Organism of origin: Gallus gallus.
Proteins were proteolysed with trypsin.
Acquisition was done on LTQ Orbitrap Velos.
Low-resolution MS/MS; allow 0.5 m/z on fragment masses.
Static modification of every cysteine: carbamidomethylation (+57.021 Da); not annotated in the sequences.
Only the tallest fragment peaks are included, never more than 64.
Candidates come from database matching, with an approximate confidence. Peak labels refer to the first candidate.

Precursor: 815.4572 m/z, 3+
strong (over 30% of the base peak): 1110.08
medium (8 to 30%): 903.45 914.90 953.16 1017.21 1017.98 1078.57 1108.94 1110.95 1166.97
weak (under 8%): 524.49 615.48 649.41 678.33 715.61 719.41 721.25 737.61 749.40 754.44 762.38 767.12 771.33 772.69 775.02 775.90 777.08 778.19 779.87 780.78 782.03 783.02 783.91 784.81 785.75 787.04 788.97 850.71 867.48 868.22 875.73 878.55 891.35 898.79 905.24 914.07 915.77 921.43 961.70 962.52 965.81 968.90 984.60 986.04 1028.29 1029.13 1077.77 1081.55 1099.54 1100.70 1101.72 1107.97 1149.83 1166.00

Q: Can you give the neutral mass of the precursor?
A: 2443.350 Da. Working: subtract the proton mass 1.00728 from the m/z, then multiply by 3.

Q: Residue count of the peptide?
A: Peptide length = 21 residues.

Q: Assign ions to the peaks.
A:
- 649.41: y5
- 762.38: y6
- 903.45: y15(2+)
- 1017.21: y17(2+)
- 1017.98: b18-H2O(2+) or b18-NH3(2+)
- 1110.08: y19(2+)

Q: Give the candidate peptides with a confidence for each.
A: ILGQEVAFININKELLQQVM(+15.99)K - high

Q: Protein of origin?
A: Vitellogenin-2 (VTG2, P02845), residues 733 to 753; number of other genes with the same peptide: 1.

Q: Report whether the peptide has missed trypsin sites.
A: Missed after K13; count 1.